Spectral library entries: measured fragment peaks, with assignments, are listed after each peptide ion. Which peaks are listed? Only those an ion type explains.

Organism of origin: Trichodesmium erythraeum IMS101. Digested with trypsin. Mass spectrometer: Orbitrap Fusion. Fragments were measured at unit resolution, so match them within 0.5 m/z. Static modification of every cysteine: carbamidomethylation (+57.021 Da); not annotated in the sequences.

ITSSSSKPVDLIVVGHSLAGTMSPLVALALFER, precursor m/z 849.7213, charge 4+
175.08   10% "y(1)";
451.22   24% "y(3)";
564.32   43% "y(4)";
565.29   18% "y(4) iso1";
635.33   73% "y(5)";
636.30   24% "y(5) iso1";
691.31   12% "b(7)";
748.42   68% "y(6)";
749.39   30% "y(6) iso1";
819.45   100% "y(7)";
820.45   54% "y(7) iso1";
854.92   19% "b(17)++";
910.98   11% "b(18)++";
918.49   52% "y(8)";
919.52   38% "y(8) iso1";
946.97   31% "b(19)++";
975.47   20% "b(20)++";
1002.50   16% "b(10)";
1003.49   11% "b(10) iso1";
1025.47   17% "b(21)++";
1031.52   19% "y(9)";
1032.57   14% "y(9) iso1";
1091.49   11% "b(22)++";
1115.53   14% "b(11)";
1128.62   40% "y(10)";
1129.62   27% "y(10) iso1";
1135.04   32% "b(23)++";
1228.61   10% "b(12)"
Certainty: confident, 99%

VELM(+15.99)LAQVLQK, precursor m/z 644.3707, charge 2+
147.13   22% "y(1)";
201.17   68% "a(2)";
229.13   100% "b(2)";
257.15   15% "y(2)-H2O";
258.11   28% "y(2)-NH3";
275.18   25% "y(2)";
342.19   35% "b(3)";
388.21   42% "y(3)";
487.30   24% "y(4)";
489.26   10% "b(4)";
584.23   10% "b(5)-H2O";
598.35   20% "y(5)-NH3";
615.32   30% "y(5)";
616.31   11% "y(5) iso1";
686.43   74% "y(6)";
687.35   21% "y(6) iso1";
783.38   11% "b(7)-H2O";
799.48   97% "y(7)";
800.44   46% "y(7) iso1";
882.49   30% "b(8)-H2O";
883.50   14% "b(8)-H2O iso1";
946.47   23% "y(8)";
947.52   12% "y(8) iso1";
995.54   26% "b(9)-H2O";
996.58   11% "b(9)-H2O iso1";
1059.57   14% "y(9)"
Certainty: confident, 99%